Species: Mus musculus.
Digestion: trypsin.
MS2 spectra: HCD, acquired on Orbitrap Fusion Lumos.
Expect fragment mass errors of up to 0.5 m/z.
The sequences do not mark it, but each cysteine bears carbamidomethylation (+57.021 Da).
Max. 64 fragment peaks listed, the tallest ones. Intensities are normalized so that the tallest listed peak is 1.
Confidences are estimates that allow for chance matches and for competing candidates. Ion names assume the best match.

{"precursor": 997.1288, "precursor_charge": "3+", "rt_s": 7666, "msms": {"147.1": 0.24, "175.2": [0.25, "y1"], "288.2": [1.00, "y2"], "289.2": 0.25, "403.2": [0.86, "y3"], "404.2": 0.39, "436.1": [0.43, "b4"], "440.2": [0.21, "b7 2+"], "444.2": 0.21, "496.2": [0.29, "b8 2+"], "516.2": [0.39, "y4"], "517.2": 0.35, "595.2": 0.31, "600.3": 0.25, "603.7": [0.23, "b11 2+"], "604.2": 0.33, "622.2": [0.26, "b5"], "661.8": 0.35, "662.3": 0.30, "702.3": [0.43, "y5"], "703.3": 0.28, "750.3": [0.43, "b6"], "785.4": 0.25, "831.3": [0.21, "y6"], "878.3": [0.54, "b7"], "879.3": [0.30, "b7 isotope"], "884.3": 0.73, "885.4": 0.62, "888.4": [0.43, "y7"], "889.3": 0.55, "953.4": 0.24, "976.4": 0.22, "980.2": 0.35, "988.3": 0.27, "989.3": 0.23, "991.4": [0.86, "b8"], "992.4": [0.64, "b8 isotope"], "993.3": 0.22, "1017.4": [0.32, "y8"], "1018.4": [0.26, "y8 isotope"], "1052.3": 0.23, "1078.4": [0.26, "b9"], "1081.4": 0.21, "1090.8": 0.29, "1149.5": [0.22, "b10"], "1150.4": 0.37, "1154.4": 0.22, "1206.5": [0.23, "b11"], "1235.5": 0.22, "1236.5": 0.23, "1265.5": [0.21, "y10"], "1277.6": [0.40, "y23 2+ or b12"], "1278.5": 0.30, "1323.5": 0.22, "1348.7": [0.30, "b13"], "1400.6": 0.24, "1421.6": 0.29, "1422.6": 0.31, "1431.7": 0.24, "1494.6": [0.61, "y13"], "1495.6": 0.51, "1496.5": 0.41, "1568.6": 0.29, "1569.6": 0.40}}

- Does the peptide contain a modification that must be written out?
  Yes, the peptide bears oxidation on M14 and oxidation on M19.

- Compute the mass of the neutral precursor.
  Mass (neutral) 2988.365 Da, computed as (m/z − 1.00728) × 3.

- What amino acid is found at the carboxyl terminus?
  Arginine [R].

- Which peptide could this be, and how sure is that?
  HNAIWQQISAGAAM[Oxidation]GGDTM[Oxidation]EGEWIDLR (confidence 99%)

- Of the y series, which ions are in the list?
  y1, y2, y3, y4, y5, y6, y7, y8, y10 and y13.

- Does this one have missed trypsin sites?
  No site was missed.